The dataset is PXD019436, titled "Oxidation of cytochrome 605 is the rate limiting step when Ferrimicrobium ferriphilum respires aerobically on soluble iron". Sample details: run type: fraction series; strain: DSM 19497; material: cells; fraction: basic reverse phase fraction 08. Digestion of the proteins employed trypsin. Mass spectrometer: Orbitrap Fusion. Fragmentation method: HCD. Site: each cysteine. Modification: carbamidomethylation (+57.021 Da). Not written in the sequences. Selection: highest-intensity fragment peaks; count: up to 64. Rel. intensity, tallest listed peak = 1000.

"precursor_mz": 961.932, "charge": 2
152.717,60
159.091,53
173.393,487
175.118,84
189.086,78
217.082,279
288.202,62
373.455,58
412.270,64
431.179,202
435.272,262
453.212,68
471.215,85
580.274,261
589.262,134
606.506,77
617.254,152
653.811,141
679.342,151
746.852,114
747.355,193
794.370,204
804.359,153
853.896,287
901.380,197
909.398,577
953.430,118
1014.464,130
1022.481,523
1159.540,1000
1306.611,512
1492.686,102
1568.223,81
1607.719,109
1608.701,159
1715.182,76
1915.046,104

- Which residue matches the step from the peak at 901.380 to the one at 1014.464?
  The gap amounts to 113.084; the matching residue is leucine or isoleucine (L/I) at residue mass 113.084.

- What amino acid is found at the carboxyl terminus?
  Arginine (R).

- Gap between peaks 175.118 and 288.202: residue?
  The step is 113.084; leucine or isoleucine (L/I) has residue mass 113.084 and matches it.

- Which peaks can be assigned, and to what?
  [(159.091, "imm(W)"), (175.118, "y1"), (189.086, "a2"), (217.082, "b2"), (288.202, "y2"), (431.179, "b4"), (435.272, "y3"), (471.215, "WFH internal"), (580.274, "y9^2"), (589.262, "a5"), (617.254, "b5"), (653.811, "y10^2"), (679.342, "y5"), (746.852, "y11^2"), (747.355, "y11^2 iso1"), (794.370, "y6"), (804.359, "y12^2"), (853.896, "y13^2"), (901.380, "b7"), (909.398, "y7"), (953.430, "p-17^2"), (1014.464, "b8"), (1022.481, "y8"), (1159.540, "y9"), (1306.611, "y10"), (1492.686, "y11"), (1607.719, "y12")]

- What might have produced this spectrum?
  SEVDWFHIDDEDFLR
Probability: 99%

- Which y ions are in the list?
  y1, y2, y3, y5, y6, y7, y8, y9, y10, y11, y12 and y13.

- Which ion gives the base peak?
  You are looking at y9 at m/z 1159.540, which corresponds to the last 9 residues (HIDDEDFLR), charge 1+.

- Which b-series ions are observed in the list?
  b2, b4, b5, b7 and b8.

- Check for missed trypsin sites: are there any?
  Missed cleavages: none.